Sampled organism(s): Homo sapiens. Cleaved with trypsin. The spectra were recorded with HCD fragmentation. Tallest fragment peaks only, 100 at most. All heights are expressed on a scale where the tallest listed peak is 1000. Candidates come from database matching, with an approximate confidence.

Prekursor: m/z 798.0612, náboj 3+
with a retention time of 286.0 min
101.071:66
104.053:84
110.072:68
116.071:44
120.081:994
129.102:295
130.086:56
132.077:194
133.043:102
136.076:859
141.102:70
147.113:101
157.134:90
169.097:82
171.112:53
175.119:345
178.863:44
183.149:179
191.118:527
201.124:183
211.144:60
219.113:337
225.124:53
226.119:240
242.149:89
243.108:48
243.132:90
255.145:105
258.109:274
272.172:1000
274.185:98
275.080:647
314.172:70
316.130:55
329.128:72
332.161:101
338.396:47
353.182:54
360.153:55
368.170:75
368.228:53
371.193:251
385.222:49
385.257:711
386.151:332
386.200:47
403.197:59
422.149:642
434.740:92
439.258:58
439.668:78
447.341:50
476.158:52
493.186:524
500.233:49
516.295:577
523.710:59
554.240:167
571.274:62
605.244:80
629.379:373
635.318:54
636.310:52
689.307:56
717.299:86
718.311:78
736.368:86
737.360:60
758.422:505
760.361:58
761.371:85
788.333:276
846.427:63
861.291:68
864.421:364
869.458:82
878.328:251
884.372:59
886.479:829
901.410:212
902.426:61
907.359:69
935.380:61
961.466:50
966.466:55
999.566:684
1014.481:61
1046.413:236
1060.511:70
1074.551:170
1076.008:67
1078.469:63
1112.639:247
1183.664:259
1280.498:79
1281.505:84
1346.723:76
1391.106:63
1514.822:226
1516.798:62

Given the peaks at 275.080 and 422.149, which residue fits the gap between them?
It works out to 147.069, which fits phenylalanine (F) (residue mass 147.068).

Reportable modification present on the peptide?
Yes. Present: carbamidomethylation on C2 and carbamidomethylation on C7.

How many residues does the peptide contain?
Residue count: 20.

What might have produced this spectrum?
NC[Carbamidomethyl]FAPQC[Carbamidomethyl]PAYAIIQELMLPR, probability 99%

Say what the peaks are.
101.071	Imm-Q
104.053	Imm-M
120.081	Imm-F
133.043	Imm-C(cam)
136.076	Imm-Y
141.102	internal AP-28
169.097	internal AP
175.119	y1
183.149	internal LP-28
191.118	internal FA-28
211.144	internal LP
219.113	internal FA
225.124	internal EL-18
226.119	internal PQ
242.149	internal IQ
243.132	internal EL
255.145	y2-17
258.109	internal QE
272.172	y2
275.080	b2
329.128	internal C[Carbamidomethyl]PA
332.161	internal PAY
353.182	internal IQE-18
368.228	y3-17
371.193	internal IQE
385.257	y3
386.151	internal PQC[Carbamidomethyl]
403.197	internal PAYA
422.149	b3
434.740	y7-18^2+
476.158	b4-17
493.186	b4
516.295	y4
554.240	internal PQC[Carbamidomethyl]PA
629.379	y5
717.299	internal PQC[Carbamidomethyl]PAY
758.422	y6
861.291	b7-17
869.458	y7-17
878.328	b7
886.479	y7
999.566	y8
1046.413	b9
1112.639	y9

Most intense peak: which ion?
The peak at m/z 272.172 is y2: the last 2 residues (PR), charge 1+.

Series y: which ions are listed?
y1, y2, y3, y4, y5, y6, y7, y8 and y9.

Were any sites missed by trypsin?
Zero.